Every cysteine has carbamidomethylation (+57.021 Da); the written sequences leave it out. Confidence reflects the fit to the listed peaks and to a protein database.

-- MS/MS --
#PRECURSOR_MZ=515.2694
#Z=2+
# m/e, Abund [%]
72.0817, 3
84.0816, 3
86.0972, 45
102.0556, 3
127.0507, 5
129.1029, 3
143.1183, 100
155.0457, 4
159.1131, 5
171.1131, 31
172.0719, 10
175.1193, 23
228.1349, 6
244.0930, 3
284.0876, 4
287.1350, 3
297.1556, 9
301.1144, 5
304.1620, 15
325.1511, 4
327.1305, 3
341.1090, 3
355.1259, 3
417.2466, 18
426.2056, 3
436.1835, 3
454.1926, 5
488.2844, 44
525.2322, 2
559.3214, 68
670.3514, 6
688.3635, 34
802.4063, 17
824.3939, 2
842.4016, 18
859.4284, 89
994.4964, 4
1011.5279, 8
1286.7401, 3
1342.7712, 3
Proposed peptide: GLGNEAAIER
Assignment confidence: 0.99
Not ruled out: n/a
Bonds covered: 8 of 9; Measured neutral mass: 1028.524 Da; Order not fixed by the main ion series: G1-L2
Assigned peaks: 86.0972: Imm-L/I, 102.0556: Imm-E, 143.1183: a2, 171.1131: b2, 172.0719: internal GN, 175.1193: y1, 228.1349: b3, 244.0930: internal NE, 287.1350: y2-NH3, 301.1144: internal GNE, 304.1620: y2, 325.1511: b4-NH3, 417.2466: y3, 454.1926: b5-NH3, 488.2844: y4, 525.2322: b6-NH3, 559.3214: y5, 670.3514: y6-H2O, 688.3635: y6, 802.4063: y7, 842.4016: y8-NH3, 859.4284: y8

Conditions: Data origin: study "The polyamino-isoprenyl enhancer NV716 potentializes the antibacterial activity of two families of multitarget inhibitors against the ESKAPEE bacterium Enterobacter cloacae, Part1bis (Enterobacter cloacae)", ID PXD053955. Organism(s): Enterobacter cloacae. Sample conditions: strain: ATCC 23355; material: cell lysate; extract: streptavidin enrichment of click-labelled proteins. The digestion used trypsin. The instrument was Q Exactive Plus. Processing: isotope clusters collapsed and converted to charge 1; other peaks left as measured.